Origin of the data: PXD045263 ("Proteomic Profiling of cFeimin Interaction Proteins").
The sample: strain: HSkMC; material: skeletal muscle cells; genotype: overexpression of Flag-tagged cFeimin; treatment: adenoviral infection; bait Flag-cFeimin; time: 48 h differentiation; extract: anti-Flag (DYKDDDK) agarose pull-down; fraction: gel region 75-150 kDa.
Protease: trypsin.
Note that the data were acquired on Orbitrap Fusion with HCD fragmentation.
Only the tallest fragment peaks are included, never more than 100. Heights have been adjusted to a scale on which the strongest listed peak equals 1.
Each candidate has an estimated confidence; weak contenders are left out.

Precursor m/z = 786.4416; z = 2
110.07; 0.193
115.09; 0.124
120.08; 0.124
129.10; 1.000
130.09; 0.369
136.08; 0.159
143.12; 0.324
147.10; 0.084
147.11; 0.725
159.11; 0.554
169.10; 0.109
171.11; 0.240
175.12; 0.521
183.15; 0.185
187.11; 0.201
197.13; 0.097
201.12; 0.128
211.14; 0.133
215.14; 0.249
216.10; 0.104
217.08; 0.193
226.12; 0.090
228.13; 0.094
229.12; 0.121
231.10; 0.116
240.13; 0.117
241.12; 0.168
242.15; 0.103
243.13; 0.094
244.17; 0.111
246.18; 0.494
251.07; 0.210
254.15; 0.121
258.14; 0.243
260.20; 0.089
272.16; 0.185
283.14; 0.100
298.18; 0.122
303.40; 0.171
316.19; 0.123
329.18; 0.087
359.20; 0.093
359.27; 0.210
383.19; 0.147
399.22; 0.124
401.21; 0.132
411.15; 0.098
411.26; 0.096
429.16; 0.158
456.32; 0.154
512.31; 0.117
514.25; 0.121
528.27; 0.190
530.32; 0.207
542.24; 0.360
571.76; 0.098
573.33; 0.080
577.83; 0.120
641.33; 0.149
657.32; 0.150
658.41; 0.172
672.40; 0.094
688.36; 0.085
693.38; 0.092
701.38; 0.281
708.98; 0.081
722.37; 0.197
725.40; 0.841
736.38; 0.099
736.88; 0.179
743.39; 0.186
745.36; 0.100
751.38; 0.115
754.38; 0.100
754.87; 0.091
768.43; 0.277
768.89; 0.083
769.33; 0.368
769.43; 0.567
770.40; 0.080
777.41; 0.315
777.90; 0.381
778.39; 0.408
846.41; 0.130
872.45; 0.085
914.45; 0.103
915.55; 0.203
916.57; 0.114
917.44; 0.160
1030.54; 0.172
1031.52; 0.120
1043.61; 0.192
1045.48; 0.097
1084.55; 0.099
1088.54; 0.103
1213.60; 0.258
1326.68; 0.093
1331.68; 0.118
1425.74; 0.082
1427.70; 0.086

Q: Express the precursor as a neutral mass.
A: 1570.869 Da, found by subtracting 1.00728 from the m/z and multiplying the difference by 2.

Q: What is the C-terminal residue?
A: That is lysine (K).

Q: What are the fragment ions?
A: y1 147.11; y2 246.18; y3 359.27; y6 658.41; y8 915.55; y9 1043.61; y12^2 701.38; b2 171.11; b3 272.16; b4 401.21; b6 657.32; b8 914.45; b10 1084.55; b11 1213.60; b12 1326.68; b13 1425.74; y1-H2O 129.10; y1-NH3 130.09; y10-NH3^2 577.83; b3-H2O 254.15; b4-H2O 383.19; a2 143.12; a3 244.17

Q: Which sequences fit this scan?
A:
* GITEQQKEGLEIVK	firm, 99%

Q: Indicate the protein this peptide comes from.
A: X-ray repair cross-complementing protein 5 (XRCC5, P13010), residues 196 to 209.

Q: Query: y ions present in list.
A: y1, y2, y3, y6, y8, y9 and y12.